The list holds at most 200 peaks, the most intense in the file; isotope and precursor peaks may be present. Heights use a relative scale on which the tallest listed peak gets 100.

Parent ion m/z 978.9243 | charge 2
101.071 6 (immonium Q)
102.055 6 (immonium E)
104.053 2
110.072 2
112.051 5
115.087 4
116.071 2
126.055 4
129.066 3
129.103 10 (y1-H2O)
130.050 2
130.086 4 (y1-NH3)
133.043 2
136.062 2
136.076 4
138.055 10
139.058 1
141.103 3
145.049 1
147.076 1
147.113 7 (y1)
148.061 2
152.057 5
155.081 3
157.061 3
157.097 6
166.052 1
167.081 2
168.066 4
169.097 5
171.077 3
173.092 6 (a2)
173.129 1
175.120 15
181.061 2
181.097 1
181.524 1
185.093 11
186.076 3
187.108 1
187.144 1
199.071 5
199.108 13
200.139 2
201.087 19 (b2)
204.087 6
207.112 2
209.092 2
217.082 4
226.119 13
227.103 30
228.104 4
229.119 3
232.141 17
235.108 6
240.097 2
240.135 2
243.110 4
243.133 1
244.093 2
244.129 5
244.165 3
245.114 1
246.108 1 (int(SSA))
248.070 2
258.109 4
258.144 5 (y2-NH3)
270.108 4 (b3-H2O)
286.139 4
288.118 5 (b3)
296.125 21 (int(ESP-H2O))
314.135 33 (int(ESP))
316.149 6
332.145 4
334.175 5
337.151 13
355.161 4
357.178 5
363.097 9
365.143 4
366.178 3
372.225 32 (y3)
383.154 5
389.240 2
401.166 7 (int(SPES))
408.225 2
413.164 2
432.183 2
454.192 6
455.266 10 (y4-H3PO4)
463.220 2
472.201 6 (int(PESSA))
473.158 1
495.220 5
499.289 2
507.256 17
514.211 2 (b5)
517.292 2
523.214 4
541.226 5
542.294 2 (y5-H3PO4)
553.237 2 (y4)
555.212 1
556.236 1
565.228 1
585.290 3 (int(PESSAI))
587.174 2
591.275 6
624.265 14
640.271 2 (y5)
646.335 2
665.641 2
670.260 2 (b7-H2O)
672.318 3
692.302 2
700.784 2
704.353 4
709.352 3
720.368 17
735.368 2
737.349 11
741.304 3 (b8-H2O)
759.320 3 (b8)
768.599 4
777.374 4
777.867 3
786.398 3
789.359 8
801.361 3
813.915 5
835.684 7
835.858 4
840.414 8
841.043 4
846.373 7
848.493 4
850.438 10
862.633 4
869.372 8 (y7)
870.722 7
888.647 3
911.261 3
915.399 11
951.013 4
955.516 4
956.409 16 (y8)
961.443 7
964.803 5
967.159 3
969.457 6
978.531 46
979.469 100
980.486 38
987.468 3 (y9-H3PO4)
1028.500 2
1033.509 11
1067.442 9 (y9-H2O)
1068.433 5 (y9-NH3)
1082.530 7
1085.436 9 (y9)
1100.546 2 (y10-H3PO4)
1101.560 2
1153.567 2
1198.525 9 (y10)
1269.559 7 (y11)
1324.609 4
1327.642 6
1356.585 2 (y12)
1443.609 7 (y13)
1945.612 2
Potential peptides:
1. AESPESSAIESTQST[Phospho]PQK - 80%
2. AESPESSAIESTQS[Phospho]TPQK - 15%
Localization is not certain.
Protein match: Sister chromatid cohesion protein PDS5 homolog B (PDS5B, Q9NTI5)
Precursor neutral mass: 1955.834 Da

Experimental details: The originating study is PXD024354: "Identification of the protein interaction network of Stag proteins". The material is from Homo sapiens. Sample conditions: strain: HCT116 RAD21-mAID-mClover OsTIR1; material: chromatin-bound protein immunoprecipitate. The peptides come from proteins digested with trypsin. Measured on Q Exactive. Where isotope peaks gave a fragment's charge, it was converted to its singly charged m/z.